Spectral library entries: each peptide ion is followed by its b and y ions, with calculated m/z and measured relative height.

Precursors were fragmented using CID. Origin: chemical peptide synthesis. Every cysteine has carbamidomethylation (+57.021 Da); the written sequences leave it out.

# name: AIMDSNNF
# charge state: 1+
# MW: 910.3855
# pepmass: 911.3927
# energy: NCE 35
# mass	Abundance	Ion
316.169	3.0	b3
394.172	6.0	y3
431.196	23.0	b4
481.204	13.0	y4
518.228	21.0	b5
596.231	27.0	y5
632.271	35.0	b6
727.272	88.0	y6
746.314	100.0	b7
840.356	5.0	y7

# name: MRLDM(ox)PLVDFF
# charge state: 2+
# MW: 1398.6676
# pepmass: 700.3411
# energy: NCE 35
# mass	Abundance	Ion
288.149	1.0	b2
313.155	14.0	y2
428.182	13.0	y3
437.220	4.0	b7^2
486.754	12.0	b8^2
516.260	5.0	b4
527.250	7.0	y4
544.267	32.0	b9^2
617.802	72.0	b10^2
634.821	2.0	y10^2
663.295	40.0	b5
737.387	29.0	y6
873.432	26.0	b7
884.422	3.0	y7
972.501	100.0	b8
1087.527	38.0	b9
1112.533	2.0	y9
1234.596	6.0	b10

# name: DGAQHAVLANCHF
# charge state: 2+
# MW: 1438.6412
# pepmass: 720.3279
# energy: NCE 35
# mass	Abundance	Ion
244.093	3.3	b3
303.145	4.4	y2
340.162	1.1	b7^2
372.151	2.2	b4
430.708	2.2	y7^2
463.176	5.6	y3
466.226	2.2	y8^2
489.244	2.2	b10^2
509.210	8.9	b5
534.756	10.0	y9^2
569.259	7.8	b11^2
577.219	15.6	y4
580.247	20.0	b6
598.785	4.4	y10^2
634.304	5.6	y11^2
637.788	37.8	b12^2
648.256	21.1	y5
662.814	100.0	y12^2
679.316	28.9	b7
761.340	22.2	y6
792.400	14.4	b8
860.408	18.9	y7
863.437	11.1	b9
931.445	15.6	y8
977.480	6.7	b10
1068.504	10.0	y9
1137.511	6.7	b11
1196.563	1.1	y10
1274.569	1.1	b12

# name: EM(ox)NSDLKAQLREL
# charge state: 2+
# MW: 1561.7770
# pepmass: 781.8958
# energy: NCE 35
# mass	Abundance	Ion
277.085	5.4	b2
391.128	5.4	b3
417.246	13.5	y3
417.687	5.4	b7^2
429.264	5.4	y7^2
453.205	5.4	b8^2
485.806	13.5	y8^2
517.235	5.4	b9^2
530.330	35.1	y4
543.319	5.4	y9^2
573.777	8.1	b10^2
586.835	8.1	y10^2
593.187	24.3	b5
643.857	10.8	y11^2
651.827	72.9	b11^2
658.388	40.6	y5
706.271	18.9	b6
716.348	48.7	b12^2
717.375	59.5	y12^2
729.425	100.0	y6
834.366	5.4	b7
857.520	40.6	y7
905.403	10.8	b8
970.604	72.9	y8
1033.462	13.5	b9
1085.631	13.5	y9
1146.546	5.4	b10
1172.663	10.8	y10
1286.706	8.1	y11

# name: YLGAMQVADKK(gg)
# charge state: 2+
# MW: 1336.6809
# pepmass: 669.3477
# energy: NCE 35
# mass	Abundance	Ion
261.156	19.0	y1
277.155	17.0	b2
334.176	20.0	b3
389.251	40.0	y2
401.725	1.0	y6^2
405.213	14.0	b4
467.245	5.0	y7^2
502.763	4.0	y8^2
504.278	39.0	y3
531.274	63.0	y9^2
536.254	18.0	b5
539.273	2.0	b10^2
575.315	100.0	y4
587.816	20.0	y10^2
674.383	17.0	y5
763.381	32.0	b7
802.442	42.0	y6
834.418	19.0	b8
933.482	54.0	y7
949.445	29.0	b9
1004.519	15.0	y8
1061.541	56.0	y9
1077.540	17.0	b10

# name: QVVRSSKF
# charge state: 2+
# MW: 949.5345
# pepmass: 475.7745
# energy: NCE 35
# mass	Abundance	Ion
166.086	28.3	y1
242.156	1.7	b4^2
285.672	3.3	b5^2
294.181	11.7	y2
327.203	1.7	b3
329.188	5.0	b6^2
362.211	8.3	y6^2
381.213	8.3	y3
393.235	78.3	b7^2
411.745	3.3	y7^2
468.245	30.0	y4
483.304	48.3	b4
570.336	40.0	b5
657.368	100.0	b6
785.463	38.3	b7
822.483	25.0	y7

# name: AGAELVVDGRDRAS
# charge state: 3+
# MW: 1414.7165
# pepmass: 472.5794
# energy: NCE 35
# mass	Abundance	Ion
200.103	9.0	b3
329.146	14.0	b4
331.172	39.0	y6^2
333.188	2.0	y3
388.686	14.0	y7^2
438.220	57.0	y8^2
442.230	19.0	b5
448.215	4.0	y4
487.754	95.0	y9^2
541.298	10.0	b6
542.275	4.0	b11^2
544.296	100.0	y10^2
608.818	68.0	y11^2
640.366	3.0	b7
644.336	56.0	y12^2
655.844	8.0	b13^2
661.338	3.0	y6
672.847	72.0	y13^2
755.393	6.0	b8

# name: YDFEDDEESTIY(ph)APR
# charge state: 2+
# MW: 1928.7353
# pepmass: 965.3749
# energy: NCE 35
# mass	Abundance	Ion
272.172	5.0	y2
279.098	1.0	b2
343.209	20.0	y3
426.166	7.0	b3
444.205	4.0	y7^2
555.209	8.0	b4
573.247	4.0	y9^2
586.238	100.0	y4
630.761	2.0	y10^2
670.235	13.0	b5
688.274	5.0	y11^2
699.323	35.0	y5
752.796	6.0	y12^2
785.262	35.0	b6
800.370	55.0	y6
826.330	48.0	y13^2
883.843	25.0	y14^2
887.402	65.0	y7
914.305	24.0	b7
1016.445	17.0	y8
1043.348	34.0	b8
1130.380	15.0	b9
1145.487	20.0	y9
1231.427	13.0	b10
1260.514	24.0	y10
1344.511	18.0	b11
1375.541	32.0	y11
1504.584	5.0	y12
1587.541	14.0	b12
1651.652	2.0	y13
1658.578	10.0	b13
1755.631	8.0	b14
1766.679	1.0	y14

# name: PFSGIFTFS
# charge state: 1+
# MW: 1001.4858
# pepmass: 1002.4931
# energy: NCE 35
# mass	Abundance	Ion
332.160	5.7	b3
389.182	13.2	b4
501.234	11.3	y4
502.266	26.4	b5
614.318	7.6	y5
649.334	50.9	b6
750.382	52.8	b7
897.451	100.0	b8
905.440	17.0	y8

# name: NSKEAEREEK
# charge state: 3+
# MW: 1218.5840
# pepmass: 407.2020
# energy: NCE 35
# mass	Abundance	Ion
138.581	2.0	y2^2
147.113	11.0	y1
202.082	2.0	b2
276.155	41.0	y2
281.153	13.0	y4^2
330.177	49.0	b3
345.674	3.0	y5^2
381.193	38.0	y6^2
408.204	2.0	b7^2
445.714	18.0	y7^2
459.220	17.0	b4
472.725	95.0	b8^2
509.762	81.0	y8^2
530.257	5.0	b5
537.247	67.0	b9^2
553.278	100.0	y9^2
761.379	2.0	y6
890.421	2.0	y7

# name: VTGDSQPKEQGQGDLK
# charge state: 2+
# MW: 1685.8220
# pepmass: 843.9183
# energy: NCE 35
# mass	Abundance	Ion
373.172	4.0	b4
460.204	2.0	b5
471.730	2.0	b9^2
550.291	18.0	y10^2
560.304	9.0	y5
588.262	14.0	b6
614.320	1.0	y11^2
657.836	44.0	y12^2
715.350	5.0	y13^2
743.860	27.0	y14^2
745.384	19.0	y7
770.866	2.0	b15^2
794.384	7.0	y15^2
813.410	2.0	b8
874.427	3.0	y8
942.453	3.0	b9
1002.521	4.0	y9
1099.574	100.0	y10
1127.533	2.0	b11
1227.633	2.0	y11
1314.665	5.0	y12
1486.713	2.0	y14
1540.724	1.0	b15

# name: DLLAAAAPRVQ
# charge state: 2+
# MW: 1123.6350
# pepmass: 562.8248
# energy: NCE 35
# mass	Abundance	Ion
229.118	6.0	b2
342.202	14.0	b3
402.246	1.0	y3
413.239	19.0	b4
448.769	9.0	y9^2
484.277	40.0	b5
499.299	100.0	y4
555.314	25.0	b6
570.336	49.0	y5
626.351	83.0	b7
641.373	50.0	y6
712.410	31.0	y7
723.404	1.0	b8
783.447	23.0	y8
879.505	2.0	b9
896.531	2.0	y9
978.573	5.0	b10

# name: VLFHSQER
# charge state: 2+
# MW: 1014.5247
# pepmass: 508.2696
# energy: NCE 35
# mass	Abundance	Ion
175.119	6.0	y1
213.160	11.0	b2
304.162	2.0	y2
328.659	21.0	y5^2
360.228	3.0	b3
402.193	100.0	y6^2
432.220	7.0	y3
458.735	27.0	y7^2
497.287	11.0	b4
519.252	38.0	y4
584.319	3.0	b5
656.311	38.0	y5
712.378	2.0	b6
803.379	43.0	y6
841.420	9.0	b7
916.464	1.0	y7

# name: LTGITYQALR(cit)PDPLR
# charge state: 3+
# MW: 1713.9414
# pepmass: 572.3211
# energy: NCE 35
# mass	Abundance	Ion
175.119	2.0	y1
215.139	3.0	b2
272.160	3.0	b3
288.203	1.0	y2
299.171	27.0	y5^2
377.714	10.0	y6^2
385.245	13.0	b4
434.256	4.0	y7^2
469.775	5.0	y8^2
486.292	4.0	b5
500.283	2.0	y4
533.804	4.0	y9^2
559.814	11.0	b10^2
597.336	100.0	y5
615.336	3.0	y10^2
649.356	9.0	b6
665.859	5.0	y11^2
714.380	2.0	b13^2
722.401	5.0	y12^2
750.912	15.0	y13^2
754.421	6.0	y6
777.414	8.0	b7
801.436	3.0	y14^2
848.451	15.0	b8
867.505	1.0	y7
961.535	25.0	b9
1118.620	7.0	b10